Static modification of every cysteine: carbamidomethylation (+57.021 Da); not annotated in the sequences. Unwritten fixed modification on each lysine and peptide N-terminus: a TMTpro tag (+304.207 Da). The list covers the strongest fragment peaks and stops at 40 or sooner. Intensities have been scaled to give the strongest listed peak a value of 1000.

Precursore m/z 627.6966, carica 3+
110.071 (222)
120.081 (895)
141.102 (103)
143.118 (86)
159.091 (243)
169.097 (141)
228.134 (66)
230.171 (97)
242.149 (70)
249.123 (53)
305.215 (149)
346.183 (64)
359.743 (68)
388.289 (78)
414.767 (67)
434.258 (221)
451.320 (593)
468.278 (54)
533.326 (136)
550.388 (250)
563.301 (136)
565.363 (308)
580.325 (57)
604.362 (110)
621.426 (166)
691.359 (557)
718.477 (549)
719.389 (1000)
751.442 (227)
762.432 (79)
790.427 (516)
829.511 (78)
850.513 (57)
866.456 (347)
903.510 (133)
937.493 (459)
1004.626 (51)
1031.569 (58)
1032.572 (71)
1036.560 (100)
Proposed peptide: EEQVIQVWNK (very strong)
PTMs: only the fixed ones
Elemental formula: C73[13C]14H139N17[15N]4O24
Error: +1.4 ppm
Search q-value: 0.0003
Protein's organism: Homo sapiens
Precursor neutral mass: 1880.068 Da
Fragment annotation: 451.320 y1, 565.363 y2, 751.442 y3, 850.513 y4, 434.258 b1, 563.301 b2, 691.359 b3, 790.427 b4, 903.510 b5, 1031.569 b6, 762.432 a4, 159.091 imm W, 305.215 intact tag, 1032.572 b6 isotope

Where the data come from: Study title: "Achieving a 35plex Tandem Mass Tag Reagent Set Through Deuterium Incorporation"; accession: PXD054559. The specimen is from Homo sapiens. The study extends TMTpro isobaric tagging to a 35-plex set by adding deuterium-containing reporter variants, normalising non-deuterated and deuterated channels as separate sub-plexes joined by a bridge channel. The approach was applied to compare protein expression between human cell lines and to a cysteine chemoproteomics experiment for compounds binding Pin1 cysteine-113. Experimental condition: material: cells. The protease here was trypsin. The experiment used HCD for fragmentation.